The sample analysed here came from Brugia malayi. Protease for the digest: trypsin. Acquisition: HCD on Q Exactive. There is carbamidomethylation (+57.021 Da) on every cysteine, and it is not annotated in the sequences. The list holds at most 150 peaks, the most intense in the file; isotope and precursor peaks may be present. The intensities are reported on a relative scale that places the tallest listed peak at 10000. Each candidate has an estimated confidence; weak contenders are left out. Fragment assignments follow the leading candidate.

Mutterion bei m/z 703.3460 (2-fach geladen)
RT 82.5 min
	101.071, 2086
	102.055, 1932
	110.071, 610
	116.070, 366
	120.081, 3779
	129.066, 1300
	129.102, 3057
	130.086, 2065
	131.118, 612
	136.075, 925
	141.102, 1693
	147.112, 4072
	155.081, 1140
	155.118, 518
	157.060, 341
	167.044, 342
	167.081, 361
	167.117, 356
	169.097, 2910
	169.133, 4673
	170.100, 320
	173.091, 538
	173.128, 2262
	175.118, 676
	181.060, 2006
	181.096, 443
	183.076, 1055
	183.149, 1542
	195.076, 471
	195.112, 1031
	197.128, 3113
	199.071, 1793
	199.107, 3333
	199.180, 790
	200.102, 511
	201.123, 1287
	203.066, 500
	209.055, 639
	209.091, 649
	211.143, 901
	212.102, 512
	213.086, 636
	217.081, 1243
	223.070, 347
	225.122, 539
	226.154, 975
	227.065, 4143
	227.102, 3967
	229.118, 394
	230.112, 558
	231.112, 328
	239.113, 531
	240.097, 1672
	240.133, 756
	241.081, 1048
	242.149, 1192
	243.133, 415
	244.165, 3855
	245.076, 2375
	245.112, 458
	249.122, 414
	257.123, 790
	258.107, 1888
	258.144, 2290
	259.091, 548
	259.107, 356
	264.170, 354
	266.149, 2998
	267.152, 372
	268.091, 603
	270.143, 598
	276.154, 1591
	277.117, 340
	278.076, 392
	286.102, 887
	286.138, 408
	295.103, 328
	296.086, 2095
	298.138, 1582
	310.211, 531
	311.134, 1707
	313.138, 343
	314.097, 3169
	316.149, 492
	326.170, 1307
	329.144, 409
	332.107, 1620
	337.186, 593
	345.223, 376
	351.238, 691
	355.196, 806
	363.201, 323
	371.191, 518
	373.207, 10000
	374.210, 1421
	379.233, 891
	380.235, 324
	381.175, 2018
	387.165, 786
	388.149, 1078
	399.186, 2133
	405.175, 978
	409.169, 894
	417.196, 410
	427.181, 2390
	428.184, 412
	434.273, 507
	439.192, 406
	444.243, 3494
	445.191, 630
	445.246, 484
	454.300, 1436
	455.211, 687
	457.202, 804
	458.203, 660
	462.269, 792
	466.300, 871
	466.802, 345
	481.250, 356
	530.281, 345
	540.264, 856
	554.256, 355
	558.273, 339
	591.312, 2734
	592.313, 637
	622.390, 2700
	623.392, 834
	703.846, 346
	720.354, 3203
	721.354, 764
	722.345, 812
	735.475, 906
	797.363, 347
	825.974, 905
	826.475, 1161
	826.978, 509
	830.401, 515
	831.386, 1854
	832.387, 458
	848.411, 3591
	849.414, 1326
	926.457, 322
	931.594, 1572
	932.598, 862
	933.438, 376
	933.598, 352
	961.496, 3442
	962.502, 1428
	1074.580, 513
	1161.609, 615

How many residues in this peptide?
The peptide is 12 residues long.

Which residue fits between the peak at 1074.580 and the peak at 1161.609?
The step is 87.029; serine (S) has residue mass 87.032 and matches it.

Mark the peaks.
147.11 (y1 +K); 276.15 (y2 +E); 373.21 (y3 +P); 444.24 (y4 +A); 591.31 (y5 +F); 720.35 (y6 +E); 848.41 (y7 +Q); 961.50 (y8 +L); 481.25 (y8++); 1074.58 (y9 +L); 1161.61 (y10 +S); 245.08 (b2 +ED); 332.11 (b3 +S); 445.19 (b4 +L); 558.27 (b5 +L); 129.10 (y1-H2O); 130.09 (y1-NH3); 258.14 (y2-H2O); 355.20 (y3-H2O); 830.40 (y7-H2O); 831.39 (y7-NH3); 227.07 (b2-H2O); 314.10 (b3-H2O); 427.18 (b4-H2O); 540.26 (b5-H2O); 797.36 (b7-H2O); 102.06 (a1); 217.08 (a2); 417.20 (a4); 530.28 (a5); 298.14 (APE internal); 316.15 (DSL internal); 371.19 (LQE internal); 387.17 (QEF-H2O internal); 405.18 (QEF internal); 101.07 (immonium Q); 120.08 (immonium F); 374.21 (y3 iso1); 428.18 (b4-H2O iso1); 445.25 (y4 iso1); 592.31 (y5 iso1); 721.35 (y6 iso1); 832.39 (y7-NH3 iso1); 849.41 (y7 iso1); 962.50 (y8 iso1)

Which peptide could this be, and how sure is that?
EDSLLQEFAPEK
P(correct): 99%

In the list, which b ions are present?
b2, b3, b4 and b5.

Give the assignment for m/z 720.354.
The m/z 720.354 peak is y6, meaning the last 6 residues (EFAPEK), charge 1+.

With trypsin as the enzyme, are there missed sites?
Zero missed sites.

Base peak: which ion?
That peak, m/z 373.207, is y3: the last 3 residues (PEK), charge 1+.